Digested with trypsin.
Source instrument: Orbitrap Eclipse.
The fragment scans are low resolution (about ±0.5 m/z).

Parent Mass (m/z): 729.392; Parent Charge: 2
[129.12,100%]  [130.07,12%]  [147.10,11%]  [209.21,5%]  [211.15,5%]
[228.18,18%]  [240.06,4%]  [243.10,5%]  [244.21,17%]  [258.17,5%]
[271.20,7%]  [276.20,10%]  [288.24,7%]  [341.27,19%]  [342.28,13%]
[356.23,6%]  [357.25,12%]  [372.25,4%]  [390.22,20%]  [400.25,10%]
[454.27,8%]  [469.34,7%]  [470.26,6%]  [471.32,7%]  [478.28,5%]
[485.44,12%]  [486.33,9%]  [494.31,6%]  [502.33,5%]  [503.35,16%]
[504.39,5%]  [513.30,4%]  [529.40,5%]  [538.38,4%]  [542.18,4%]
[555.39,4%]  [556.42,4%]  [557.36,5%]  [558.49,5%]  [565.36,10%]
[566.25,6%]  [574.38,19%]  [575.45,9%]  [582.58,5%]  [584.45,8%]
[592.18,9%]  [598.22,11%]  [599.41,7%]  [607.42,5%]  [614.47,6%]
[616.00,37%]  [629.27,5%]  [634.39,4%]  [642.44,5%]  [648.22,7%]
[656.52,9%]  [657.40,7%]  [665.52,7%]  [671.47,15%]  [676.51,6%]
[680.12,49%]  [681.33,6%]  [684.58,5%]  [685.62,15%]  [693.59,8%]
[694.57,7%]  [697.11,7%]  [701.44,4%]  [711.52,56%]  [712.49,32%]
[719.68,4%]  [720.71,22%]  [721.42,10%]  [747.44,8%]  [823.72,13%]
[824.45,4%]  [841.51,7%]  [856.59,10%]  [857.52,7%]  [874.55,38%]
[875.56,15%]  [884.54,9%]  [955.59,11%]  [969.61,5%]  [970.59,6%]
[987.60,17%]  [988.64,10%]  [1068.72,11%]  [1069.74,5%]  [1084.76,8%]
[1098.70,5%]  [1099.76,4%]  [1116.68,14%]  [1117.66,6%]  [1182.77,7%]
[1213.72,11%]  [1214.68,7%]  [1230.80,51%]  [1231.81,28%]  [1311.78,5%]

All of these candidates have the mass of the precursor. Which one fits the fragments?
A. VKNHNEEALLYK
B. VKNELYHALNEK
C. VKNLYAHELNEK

Option B. Matches (b and y ions) = 12 for A, 28 for B and 19 for C.

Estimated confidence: confident
Matched peaks: [(129.12, "y(1)-H2O"), (711.52, "y(6)"), (1230.80, "y(10)"), (680.12, "y(11)^2"), (874.55, "y(7)"), (616.00, "y(10)^2"), (712.49, "y(6)+i"), (1231.81, "y(10)+i"), (720.71, "precursor-H2O^2"), (390.22, "y(3)"), (574.38, "y(5)"), (228.18, "b(2)"), (987.60, "y(8)"), (503.35, "y(4)"), (875.56, "y(7)+i"), (1116.68, "y(9)"), (342.28, "b(3)"), (485.44, "y(8)-H2O^2 or y(4)-H2O"), (147.10, "y(1)"), (1213.72, "y(10)-NH3"), (1068.72, "b(9)"), (955.59, "b(8)"), (856.59, "y(7)-H2O or a(7)"), (276.20, "y(2)"), (988.64, "y(8)+i"), (884.54, "b(7)"), (575.45, "y(5)+i"), (656.52, "b(11)^2"), (584.45, "b(5)"), (747.44, "b(6)"), (454.27, "b(4)-NH3"), (1214.68, "y(10)-NH3+i"), (1182.77, "b(10)"), (471.32, "b(4)"), (1117.66, "y(9)+i"), (970.59, "y(8)-NH3"), (356.23, "y(6)^2"), (494.31, "y(8)^2"), (969.61, "y(8)-H2O"), (1098.70, "y(9)-H2O"), (557.36, "y(5)-NH3"), (211.15, "b(2)-NH3"), (1069.74, "b(9)+i"), (504.39, "y(4)+i"), (258.17, "y(2)-H2O"), (1311.78, "b(11)"), (1099.76, "y(9)-H2O+i"), (372.25, "y(3)-H2O")]